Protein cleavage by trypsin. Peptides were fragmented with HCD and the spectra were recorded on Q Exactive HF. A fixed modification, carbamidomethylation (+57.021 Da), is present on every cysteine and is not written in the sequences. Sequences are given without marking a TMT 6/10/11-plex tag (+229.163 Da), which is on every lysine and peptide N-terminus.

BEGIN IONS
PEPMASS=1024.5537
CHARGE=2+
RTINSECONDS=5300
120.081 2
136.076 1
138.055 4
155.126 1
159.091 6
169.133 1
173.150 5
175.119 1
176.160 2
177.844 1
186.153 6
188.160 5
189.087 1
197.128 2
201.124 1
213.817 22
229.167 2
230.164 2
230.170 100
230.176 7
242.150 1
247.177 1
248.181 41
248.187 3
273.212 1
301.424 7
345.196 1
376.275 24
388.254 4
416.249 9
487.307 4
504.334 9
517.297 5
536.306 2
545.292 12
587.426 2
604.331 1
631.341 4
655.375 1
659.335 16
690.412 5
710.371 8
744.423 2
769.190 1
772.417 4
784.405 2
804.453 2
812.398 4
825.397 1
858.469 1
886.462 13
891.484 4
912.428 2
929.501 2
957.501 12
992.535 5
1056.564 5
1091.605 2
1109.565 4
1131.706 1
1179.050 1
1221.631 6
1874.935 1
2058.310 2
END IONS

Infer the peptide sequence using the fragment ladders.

For the precursor at m/z 1024.5537 in charge state 2+, the neutral mass is 2047.093 Da.

Reading the y ions from the C-terminus, with water plus a proton (19.018) as the start:
y1 376.275: +357.257 = K(+229.16)
y2 504.334: +128.059 = Q
y3 690.412: +186.078 = W
y4 804.453: +114.041 = N
y5 891.484: +87.031 = S
y6 992.535: +101.051 = T
y7 1091.605: +99.070 = V
MH+ minus the last y ion: 956.50 = an open gap

b ladder from the N-terminus, baseline proton = 1.007:
b1 416.249: +415.242 = W with the terminal +229.16
b2 545.292: +129.043 = E
b3 659.335: +114.043 = N
b4 772.417: +113.082 = L/I
b5 886.462: +114.045 = N
b6 957.501: +71.039 = A
b7 1056.564: +99.063 = V

WENLNAVTSNWQK matches; calculated mass 2047.089 Da. Telling L from I takes more than these masses.

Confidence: high, 99%
Fragment matches:
  376.275 y1
  504.334 y2
  690.412 y3
  804.453 y4
  891.484 y5
  992.535 y6
  1091.605 y7
  416.249 b1
  545.292 b2
  659.335 b3
  772.417 b4
  886.462 b5
  957.501 b6
  1056.564 b7
  487.307 y2-NH3
  388.254 a1
  517.297 a2
  631.341 a3
  744.423 a4
  858.469 a5
  929.501 a6
  159.091 Imm-W
  230.170 cleaved tag